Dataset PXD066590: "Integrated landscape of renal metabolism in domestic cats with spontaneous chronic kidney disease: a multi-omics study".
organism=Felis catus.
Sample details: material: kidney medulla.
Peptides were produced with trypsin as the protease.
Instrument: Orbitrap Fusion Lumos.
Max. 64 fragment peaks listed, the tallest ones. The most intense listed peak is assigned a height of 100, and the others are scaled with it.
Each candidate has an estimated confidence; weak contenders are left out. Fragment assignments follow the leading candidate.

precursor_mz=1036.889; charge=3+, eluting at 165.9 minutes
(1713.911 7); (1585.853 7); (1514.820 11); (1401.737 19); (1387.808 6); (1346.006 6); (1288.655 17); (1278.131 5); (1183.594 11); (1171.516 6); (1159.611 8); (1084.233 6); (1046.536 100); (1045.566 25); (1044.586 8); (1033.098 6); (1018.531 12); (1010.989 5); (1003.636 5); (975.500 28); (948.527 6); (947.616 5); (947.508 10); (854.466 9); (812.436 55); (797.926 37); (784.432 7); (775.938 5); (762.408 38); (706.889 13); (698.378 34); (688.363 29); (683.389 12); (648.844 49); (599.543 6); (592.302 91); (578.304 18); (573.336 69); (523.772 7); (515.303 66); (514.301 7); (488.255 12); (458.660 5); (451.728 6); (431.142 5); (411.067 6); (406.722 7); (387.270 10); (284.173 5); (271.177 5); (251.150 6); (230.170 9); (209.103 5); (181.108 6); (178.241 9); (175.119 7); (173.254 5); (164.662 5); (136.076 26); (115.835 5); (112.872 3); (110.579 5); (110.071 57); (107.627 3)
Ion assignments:
175.119  y(1) +R
387.270  y(3) +VI
573.336  y(5) +GE
688.363  y(6) +N[Deamidated]
1045.566  y(9) +PFI
1159.611  y(10) +N
1288.655  y(11) +E
1401.737  y(12) +I
1514.820  y(13) +I
1585.853  y(14) +A
1713.911  y(15) +Q
515.303  b(3) +[TMT6plex]-LGD
683.389  b(5) +PA
812.436  b(6) +E
975.500  b(7) +Y
1046.536  b(8) +A
1183.594  b(9) +H
592.302  b(9)²⁺
648.844  b(10)²⁺ +L
698.378  b(11)²⁺ +V
762.408  b(12)²⁺ +Q
797.926  b(13)²⁺ +A
854.466  b(14)²⁺ +I
271.177  y(2)-NH3
947.508  a(7)
181.108  internal-AH-CO
209.103  internal-AH
251.150  internal-HL
110.071  H immonium
136.076  Y immonium
230.170  cleaved tag
Peptide: [TMT6plex]-LGDPAEYAHLVQAIIENPFIN[Deamidated]GEVIR
Confidence in the match: confident, 99%
Theoretical neutral mass: 3107.6494 Da; Matched intensity: 80%; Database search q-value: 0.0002; From protein: Ketoreductase domain-containing protein (HSD17B10, A0ABI7W894); Location: 227-252; Organism: Felis catus; Measured neutral mass: 3107.645 Da; Order taken from the database: L1-D3, P4-A5, P18-I20, G22-E23, V24-I25